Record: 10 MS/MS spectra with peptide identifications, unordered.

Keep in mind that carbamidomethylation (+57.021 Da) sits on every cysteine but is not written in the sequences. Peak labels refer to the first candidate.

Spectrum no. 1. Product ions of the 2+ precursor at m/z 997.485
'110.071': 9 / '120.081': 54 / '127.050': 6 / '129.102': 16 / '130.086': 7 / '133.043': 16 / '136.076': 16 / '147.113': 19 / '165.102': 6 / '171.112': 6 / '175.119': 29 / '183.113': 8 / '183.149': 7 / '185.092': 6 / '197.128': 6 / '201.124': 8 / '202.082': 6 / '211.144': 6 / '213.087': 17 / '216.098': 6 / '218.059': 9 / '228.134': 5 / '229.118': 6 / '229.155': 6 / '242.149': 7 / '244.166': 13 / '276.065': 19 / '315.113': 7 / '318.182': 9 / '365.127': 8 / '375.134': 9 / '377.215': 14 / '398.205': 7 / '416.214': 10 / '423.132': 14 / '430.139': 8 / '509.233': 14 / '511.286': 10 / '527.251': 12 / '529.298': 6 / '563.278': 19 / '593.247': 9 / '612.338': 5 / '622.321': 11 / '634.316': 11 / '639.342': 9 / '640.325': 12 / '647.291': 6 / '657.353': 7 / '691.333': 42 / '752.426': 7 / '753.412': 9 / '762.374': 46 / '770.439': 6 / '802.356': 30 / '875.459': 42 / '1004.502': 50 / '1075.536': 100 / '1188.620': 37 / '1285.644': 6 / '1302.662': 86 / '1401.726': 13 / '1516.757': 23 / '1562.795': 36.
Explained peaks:
* 175.119 = y1+
* 377.215 = y3+
* 563.278 = y5+
* 634.316 = y6+
* 691.333 = y7+
* 762.374 = y8+
* 875.459 = y9+
* 1004.502 = y10+
* 1075.536 = y11+
* 1188.620 = y12+
* 1302.662 = y13+
* 1401.726 = y14+
* 1516.757 = y15+
* 171.112 = b2+
* 318.182 = b3+
* 228.134 = internal NL
* 242.149 = internal LAG
* 276.065 = internal CD
* 365.127 = internal GFC
* 375.134 = internal CDV
* 423.132 = internal FCD
* 120.081 = immonium F
* 133.043 = immonium C(cam)
Candidate: LGFCDVNLAELAGAGETTR (confident, 99%)
Chemical formula: C84H136N24O30S
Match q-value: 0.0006

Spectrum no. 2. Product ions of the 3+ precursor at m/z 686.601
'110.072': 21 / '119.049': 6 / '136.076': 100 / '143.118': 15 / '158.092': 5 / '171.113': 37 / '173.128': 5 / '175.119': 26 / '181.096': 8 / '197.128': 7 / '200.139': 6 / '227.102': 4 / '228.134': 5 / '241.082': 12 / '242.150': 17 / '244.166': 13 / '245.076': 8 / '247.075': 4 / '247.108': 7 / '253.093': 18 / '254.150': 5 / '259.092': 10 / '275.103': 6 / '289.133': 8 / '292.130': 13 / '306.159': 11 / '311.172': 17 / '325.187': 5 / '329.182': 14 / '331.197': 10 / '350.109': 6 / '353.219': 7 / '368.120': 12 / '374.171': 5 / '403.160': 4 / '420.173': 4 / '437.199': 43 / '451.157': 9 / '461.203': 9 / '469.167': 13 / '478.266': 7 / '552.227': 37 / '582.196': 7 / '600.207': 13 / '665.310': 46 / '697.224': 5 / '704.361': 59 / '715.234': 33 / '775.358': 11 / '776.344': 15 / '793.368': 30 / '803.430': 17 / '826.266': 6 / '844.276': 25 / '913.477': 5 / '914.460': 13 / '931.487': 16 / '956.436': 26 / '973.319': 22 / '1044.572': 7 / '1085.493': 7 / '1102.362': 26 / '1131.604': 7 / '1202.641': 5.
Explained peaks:
* 175.119 = y1+
* 306.159 = y2+
* 437.199 = y3+
* 552.227 = y4+
* 665.310 = y5+
* 793.368 = y6+
* 956.436 = y7+
* 253.093 = b2+
* 368.120 = b3+
* 469.167 = b4+
* 600.207 = b5+
* 715.234 = b6+
* 844.276 = b7+
* 973.319 = b8+
* 1102.362 = b9+
* 158.092 = y1-NH3+
* 289.133 = y2-NH3+
* 420.173 = y3-NH3+
* 775.358 = y6-H2O+
* 776.344 = y6-NH3+
* 350.109 = b3-H2O+
* 451.157 = b4-H2O+
* 582.196 = b5-H2O+
* 697.224 = b6-H2O+
* 826.266 = b7-H2O+
* 241.082 = internal EE-H2O
* 242.150 = internal QL
* 245.076 = internal DE
* 247.075 = internal MD
* 259.092 = internal EE
* 292.130 = internal YQ
* 110.072 = immonium H
* 136.076 = immonium Y
Candidate: HDDTMDEEEYQLDMMR (confident, 99%)
Chemical formula: C82H124N22O34S3
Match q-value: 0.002

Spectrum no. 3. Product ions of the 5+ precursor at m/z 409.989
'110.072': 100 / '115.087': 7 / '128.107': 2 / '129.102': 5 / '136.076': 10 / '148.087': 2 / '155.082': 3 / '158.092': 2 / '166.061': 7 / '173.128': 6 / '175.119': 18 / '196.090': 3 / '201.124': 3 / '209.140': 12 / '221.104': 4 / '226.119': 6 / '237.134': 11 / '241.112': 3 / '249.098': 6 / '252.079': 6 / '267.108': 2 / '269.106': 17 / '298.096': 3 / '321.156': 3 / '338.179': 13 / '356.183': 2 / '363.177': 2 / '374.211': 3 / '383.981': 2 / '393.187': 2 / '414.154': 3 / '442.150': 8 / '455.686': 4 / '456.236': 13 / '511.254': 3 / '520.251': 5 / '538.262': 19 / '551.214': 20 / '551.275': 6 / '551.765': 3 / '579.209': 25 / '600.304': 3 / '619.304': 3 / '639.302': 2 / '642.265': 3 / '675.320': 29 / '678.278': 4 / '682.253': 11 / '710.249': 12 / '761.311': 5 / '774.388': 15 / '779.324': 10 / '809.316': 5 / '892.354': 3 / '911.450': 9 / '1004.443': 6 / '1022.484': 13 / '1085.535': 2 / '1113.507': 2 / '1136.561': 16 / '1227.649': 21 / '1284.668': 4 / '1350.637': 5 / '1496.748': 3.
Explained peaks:
* 175.119 = y1+
* 338.179 = y2+
* 538.262 = y4+
* 675.320 = y5+
* 774.388 = y6+
* 911.450 = y7+
* 520.251 = y8++
* 1136.561 = y9+
* 619.304 = y10++
* 269.106 = b2+
* 710.249 = b6+
* 809.316 = b7+
* 455.686 = b8++
* 158.092 = y1-NH3+
* 321.156 = y2-NH3+
* 1022.484 = y8-NH3+
* 511.254 = y8-H2O++
* 892.354 = b8-H2O+
* 241.112 = a2+
* 682.253 = a6+
* 173.128 = internal VT-CO
* 201.124 = internal VT
* 209.140 = internal HV-CO
* 226.119 = internal PQ
* 237.134 = internal HV
* 249.098 = internal HE-H2O
* 267.108 = internal HE
* 298.096 = internal HC
* 363.177 = internal PQH
* 442.150 = internal HCSG
* 110.072 = immonium H
* 136.076 = immonium Y
Candidate: MHCSGHVTPQHVHEAYR (confident, 99%)
Chemical formula: C86H128N30O25S2
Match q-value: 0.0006

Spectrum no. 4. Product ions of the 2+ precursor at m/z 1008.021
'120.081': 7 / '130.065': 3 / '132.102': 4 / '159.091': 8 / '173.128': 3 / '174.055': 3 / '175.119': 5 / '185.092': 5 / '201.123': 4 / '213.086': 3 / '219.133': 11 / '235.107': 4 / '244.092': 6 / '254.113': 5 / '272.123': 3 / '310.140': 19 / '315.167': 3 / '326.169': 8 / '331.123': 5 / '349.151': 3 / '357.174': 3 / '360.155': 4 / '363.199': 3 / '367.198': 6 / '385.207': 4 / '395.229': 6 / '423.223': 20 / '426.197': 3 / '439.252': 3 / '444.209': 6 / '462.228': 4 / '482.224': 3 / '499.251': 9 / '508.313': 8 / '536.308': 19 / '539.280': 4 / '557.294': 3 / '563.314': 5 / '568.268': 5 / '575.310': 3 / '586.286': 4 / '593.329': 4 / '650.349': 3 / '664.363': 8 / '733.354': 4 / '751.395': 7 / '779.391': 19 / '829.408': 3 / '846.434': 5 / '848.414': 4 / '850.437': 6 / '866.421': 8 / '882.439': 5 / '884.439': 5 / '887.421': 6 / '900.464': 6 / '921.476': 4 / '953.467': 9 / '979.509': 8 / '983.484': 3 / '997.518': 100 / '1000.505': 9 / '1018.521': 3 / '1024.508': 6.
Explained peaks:
* 132.102 = y1+
* 219.133 = y2+
* 462.228 = y5+
* 575.310 = y6+
* 900.464 = y9+
* 997.518 = y10+
* 357.174 = b4+
* 444.209 = b5+
* 557.294 = b6+
* 1018.521 = b10+
* 201.123 = y2-H2O+
* 979.509 = y10-H2O+
* 426.197 = b5-H2O+
* 539.280 = b6-H2O+
* 887.421 = b9-H2O+
* 1000.505 = b10-H2O+
* 244.092 = internal GGE
* 254.113 = internal PSS-H2O
* 272.123 = internal PSS
* 310.140 = internal PPD
* 315.167 = internal SLN
* 326.169 = internal PDL
* 331.123 = internal GGES
* 349.151 = internal NSF
* 385.207 = internal PSSL
* 423.223 = internal LPPD
* 439.252 = internal PDLL
* 499.251 = internal PSSLN
* 536.308 = internal PPDLL
* 586.286 = internal PSSLNS
* 593.329 = internal PPDLLG
* 120.081 = immonium F
Candidate: ATPSSLNSFLPPDLLGGESI (fairly confident, 90%)
Chemical formula: C90H143N21O31
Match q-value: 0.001

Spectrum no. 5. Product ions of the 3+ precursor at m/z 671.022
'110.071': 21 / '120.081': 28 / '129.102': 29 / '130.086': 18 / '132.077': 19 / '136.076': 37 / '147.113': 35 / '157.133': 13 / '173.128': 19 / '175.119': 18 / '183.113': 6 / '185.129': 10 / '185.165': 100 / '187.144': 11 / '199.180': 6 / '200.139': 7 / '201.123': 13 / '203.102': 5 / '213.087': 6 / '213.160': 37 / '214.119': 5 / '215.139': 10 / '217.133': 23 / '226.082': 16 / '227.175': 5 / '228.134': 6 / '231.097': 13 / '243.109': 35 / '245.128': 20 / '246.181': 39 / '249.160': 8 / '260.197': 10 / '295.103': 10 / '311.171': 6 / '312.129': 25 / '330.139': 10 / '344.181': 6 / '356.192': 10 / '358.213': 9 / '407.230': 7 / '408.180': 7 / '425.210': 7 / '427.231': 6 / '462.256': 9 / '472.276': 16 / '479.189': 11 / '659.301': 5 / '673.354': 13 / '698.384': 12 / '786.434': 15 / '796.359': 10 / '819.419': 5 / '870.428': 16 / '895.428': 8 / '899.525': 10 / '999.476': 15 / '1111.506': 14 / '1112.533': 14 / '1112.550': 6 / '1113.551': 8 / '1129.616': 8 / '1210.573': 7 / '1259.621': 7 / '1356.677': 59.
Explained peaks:
* 147.113 = y1+
* 246.181 = y2+
* 462.256 = y4+
* 698.384 = y6+
* 870.428 = y8+
* 999.476 = y9+
* 1112.550 = y10+
* 1259.621 = y11+
* 1356.677 = y12+
* 213.160 = b2+
* 129.102 = y1-H2O+
* 130.086 = y1-NH3+
* 344.181 = y3-NH3+
* 185.165 = a2+
* 173.128 = internal SL-CO
* 183.113 = internal SL-H2O
* 201.123 = internal SL
* 214.119 = internal VN
* 217.133 = internal PF-CO
* 243.109 = internal NQ
* 245.128 = internal PF
* 312.129 = internal NQS-H2O
* 330.139 = internal NQS
* 358.213 = internal LPF
* 659.301 = internal PFLEGD
* 110.071 = immonium H
* 120.081 = immonium F
* 1113.551 = y10+ isotope
Candidate: LVNQSLPFLEGDHVTDVK (confident, 99%)
Chemical formula: C90H143N23O29
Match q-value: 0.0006

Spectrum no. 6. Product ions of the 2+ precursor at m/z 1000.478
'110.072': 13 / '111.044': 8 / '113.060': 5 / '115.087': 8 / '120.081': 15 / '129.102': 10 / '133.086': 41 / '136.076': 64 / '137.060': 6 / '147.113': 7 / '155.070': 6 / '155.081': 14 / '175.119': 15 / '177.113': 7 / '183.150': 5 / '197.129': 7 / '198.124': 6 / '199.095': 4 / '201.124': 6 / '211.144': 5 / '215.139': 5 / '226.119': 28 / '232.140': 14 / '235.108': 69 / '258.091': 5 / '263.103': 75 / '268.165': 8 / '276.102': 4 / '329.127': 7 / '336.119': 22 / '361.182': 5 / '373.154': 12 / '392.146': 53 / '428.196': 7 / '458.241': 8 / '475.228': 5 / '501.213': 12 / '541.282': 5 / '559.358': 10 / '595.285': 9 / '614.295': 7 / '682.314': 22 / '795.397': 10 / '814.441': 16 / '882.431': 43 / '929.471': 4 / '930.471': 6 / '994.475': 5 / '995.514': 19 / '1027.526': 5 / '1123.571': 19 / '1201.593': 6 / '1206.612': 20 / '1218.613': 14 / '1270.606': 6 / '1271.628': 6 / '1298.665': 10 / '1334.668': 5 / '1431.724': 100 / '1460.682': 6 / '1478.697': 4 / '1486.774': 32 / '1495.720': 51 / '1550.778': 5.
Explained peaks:
* 175.119 = y1+
* 232.140 = y2+
* 361.182 = y3+
* 595.285 = y5+
* 682.314 = y6+
* 795.397 = y7+
* 882.431 = y8+
* 995.514 = y9+
* 1123.571 = y10+
* 1270.606 = y11+
* 1495.720 = y13+
* 263.103 = b2+
* 392.146 = b3+
* 1206.612 = y11-CH4SO+
* 1334.668 = y12-CH4SO+
* 1431.724 = y13-CH4SO+
* 1478.697 = y13-NH3+
* 235.108 = a2+
* 183.150 = internal IP-CO
* 198.124 = internal PQ-CO
* 201.124 = internal IS
* 211.144 = internal IP
* 226.119 = internal PQ
* 276.102 = internal QM(+15.99)
* 373.154 = internal PQM(+15.99)
* 501.213 = internal PQM(+15.99)Q
* 614.295 = internal PQM(+15.99)QI
* 120.081 = immonium F
Candidate: DFEIPQM(+15.99)QISLSSFEGR (confident, 99%)
Chemical formula: C87H134N22O30S
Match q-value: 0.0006

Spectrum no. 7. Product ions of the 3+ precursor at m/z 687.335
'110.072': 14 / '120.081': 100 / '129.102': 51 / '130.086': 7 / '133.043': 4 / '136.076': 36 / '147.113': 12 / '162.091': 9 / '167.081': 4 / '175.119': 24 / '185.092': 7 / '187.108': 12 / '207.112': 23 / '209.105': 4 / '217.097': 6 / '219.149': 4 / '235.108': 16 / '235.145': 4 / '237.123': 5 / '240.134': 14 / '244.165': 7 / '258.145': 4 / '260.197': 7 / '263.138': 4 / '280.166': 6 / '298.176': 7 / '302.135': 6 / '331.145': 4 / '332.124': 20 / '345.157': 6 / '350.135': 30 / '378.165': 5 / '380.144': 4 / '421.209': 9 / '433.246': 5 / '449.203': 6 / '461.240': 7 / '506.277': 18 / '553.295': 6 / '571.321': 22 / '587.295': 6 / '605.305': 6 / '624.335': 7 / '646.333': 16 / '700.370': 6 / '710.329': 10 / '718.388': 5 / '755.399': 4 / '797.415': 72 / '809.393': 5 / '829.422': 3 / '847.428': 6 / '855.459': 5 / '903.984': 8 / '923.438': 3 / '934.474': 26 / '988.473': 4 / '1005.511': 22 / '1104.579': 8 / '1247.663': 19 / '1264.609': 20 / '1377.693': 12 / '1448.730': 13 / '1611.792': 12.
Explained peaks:
* 175.119 = y1+
* 571.321 = y5+
* 797.415 = y7+
* 934.474 = y8+
* 1005.511 = y9+
* 1104.579 = y10+
* 1264.609 = y11+
* 1377.693 = y12+
* 1448.730 = y13+
* 1611.792 = y14+
* 235.108 = b2+
* 350.135 = b3+
* 449.203 = b4+
* 847.428 = y15-NH3++
* 217.097 = b2-H2O+
* 332.124 = b3-H2O+
* 207.112 = a2+
* 421.209 = a4+
* 209.105 = internal AH
* 235.145 = internal VY-CO
* 263.138 = internal VY
* 302.135 = internal SDV
* 331.145 = internal CVA
* 345.157 = internal ALC
* 378.165 = internal DVY
* 110.072 = immonium H
* 120.081 = immonium F
* 133.043 = immonium C(cam)
* 136.076 = immonium Y
Candidate: FSDVYALCVAHPEPLADR (confident, 99%)
Chemical formula: C92H138N24O28S
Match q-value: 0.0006

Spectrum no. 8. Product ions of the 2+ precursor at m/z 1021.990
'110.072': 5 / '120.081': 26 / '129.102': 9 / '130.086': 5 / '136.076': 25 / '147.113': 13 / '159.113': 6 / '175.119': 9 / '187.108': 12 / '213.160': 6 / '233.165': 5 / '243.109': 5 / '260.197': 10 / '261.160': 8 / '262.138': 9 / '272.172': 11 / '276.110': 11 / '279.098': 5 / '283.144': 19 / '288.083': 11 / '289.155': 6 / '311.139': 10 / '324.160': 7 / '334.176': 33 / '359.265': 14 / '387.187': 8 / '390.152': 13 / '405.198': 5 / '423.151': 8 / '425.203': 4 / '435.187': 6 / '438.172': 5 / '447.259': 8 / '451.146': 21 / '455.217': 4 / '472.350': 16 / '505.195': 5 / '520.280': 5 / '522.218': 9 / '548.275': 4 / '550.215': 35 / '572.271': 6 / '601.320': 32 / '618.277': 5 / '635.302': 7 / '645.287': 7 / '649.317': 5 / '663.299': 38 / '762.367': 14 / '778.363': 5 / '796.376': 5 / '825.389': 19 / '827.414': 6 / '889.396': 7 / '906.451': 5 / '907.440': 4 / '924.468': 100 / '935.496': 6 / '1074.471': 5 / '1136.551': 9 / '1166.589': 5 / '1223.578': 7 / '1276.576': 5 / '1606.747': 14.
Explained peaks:
* 147.113 = y1+
* 405.198 = y3+
* 601.320 = y5+
* 827.414 = y7+
* 924.468 = y8+
* 1136.551 = y10+
* 1223.578 = y11+
* 187.108 = b2+
* 334.176 = b3+
* 447.259 = b4+
* 907.440 = b8+
* 129.102 = y1-H2O+
* 130.086 = y1-NH3+
* 387.187 = y3-H2O+
* 906.451 = y8-H2O+
* 159.113 = a2+
* 455.217 = internal EPVE
* 520.280 = internal PPEPV
* 649.317 = internal PPEPVE
* 120.081 = immonium F
Candidate: SVFLMNQSPDPPEPVEEK (confident, 99%)
Chemical formula: C90H139N21O31S
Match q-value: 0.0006

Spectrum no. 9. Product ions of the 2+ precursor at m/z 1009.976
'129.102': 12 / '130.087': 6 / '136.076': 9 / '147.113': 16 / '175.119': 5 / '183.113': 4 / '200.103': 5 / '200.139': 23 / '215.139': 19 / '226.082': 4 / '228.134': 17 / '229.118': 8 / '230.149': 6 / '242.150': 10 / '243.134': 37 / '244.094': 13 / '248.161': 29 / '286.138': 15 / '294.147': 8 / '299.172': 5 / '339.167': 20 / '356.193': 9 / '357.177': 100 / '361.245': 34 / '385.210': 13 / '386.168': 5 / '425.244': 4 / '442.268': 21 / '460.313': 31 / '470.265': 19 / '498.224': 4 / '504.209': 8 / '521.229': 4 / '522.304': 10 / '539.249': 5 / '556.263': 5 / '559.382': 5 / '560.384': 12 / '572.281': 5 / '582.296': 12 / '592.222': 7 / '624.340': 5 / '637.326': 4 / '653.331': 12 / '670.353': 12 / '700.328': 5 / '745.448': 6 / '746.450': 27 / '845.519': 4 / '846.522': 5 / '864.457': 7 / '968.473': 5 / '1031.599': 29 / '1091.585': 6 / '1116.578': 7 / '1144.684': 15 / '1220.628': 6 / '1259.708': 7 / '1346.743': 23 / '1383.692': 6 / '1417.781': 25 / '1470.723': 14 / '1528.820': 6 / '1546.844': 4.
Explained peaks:
* 175.119 = y1+
* 522.304 = y4+
* 637.326 = y5+
* 864.457 = y7+
* 1091.585 = y9+
* 1220.628 = y10+
* 1383.692 = y11+
* 1470.723 = y12+
* 136.076 = immonium Y
Candidate: YGDNVSYENINLDYIAR (fairly confident, 90%)
Chemical formula: C89H131N23O31
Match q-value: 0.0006

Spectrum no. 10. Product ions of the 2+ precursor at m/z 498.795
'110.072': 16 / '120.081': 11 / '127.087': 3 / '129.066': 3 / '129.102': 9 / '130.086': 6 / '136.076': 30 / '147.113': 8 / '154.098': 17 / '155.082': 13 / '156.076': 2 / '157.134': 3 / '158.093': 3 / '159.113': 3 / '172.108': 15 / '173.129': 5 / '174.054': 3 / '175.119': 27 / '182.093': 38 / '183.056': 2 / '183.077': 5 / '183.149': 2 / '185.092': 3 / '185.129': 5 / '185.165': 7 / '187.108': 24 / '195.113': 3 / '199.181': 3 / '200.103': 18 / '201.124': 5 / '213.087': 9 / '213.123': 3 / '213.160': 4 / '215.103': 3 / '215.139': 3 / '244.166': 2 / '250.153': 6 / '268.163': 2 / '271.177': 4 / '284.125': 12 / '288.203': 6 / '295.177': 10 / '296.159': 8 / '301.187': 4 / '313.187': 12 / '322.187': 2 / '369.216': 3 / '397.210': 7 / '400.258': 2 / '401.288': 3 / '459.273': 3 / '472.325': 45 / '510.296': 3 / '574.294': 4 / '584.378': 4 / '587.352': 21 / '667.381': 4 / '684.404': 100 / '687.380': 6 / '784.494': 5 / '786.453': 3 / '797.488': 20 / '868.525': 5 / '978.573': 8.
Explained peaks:
* 175.119 = y1+
* 288.203 = y2+
* 401.288 = y3+
* 472.325 = y4+
* 587.352 = y5+
* 684.404 = y6+
* 797.488 = y7+
* 868.525 = y8+
* 200.103 = b2+
* 313.187 = b3+
* 158.093 = y1-NH3+
* 271.177 = y2-NH3+
* 667.381 = y6-NH3+
* 182.093 = b2-H2O+
* 183.077 = b2-NH3+
* 295.177 = b3-H2O+
* 296.159 = b3-NH3+
* 172.108 = a2+
* 157.134 = internal AL-CO
* 185.092 = internal PD-CO
* 185.129 = internal AL
* 213.087 = internal PD
* 284.125 = internal PDA
* 397.210 = internal ALPD
* 510.296 = internal PDALL
Candidate: QALPDALLR (confident, 99%)
Chemical formula: C44H77N13O13
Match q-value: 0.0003

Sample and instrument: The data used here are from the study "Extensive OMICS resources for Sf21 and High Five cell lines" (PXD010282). The study's record names Spodoptera frugiperda and Trichoplusia ni. enzyme=trypsin. Fragment peaks have been charge-reduced to 1+ wherever their charge could be determined.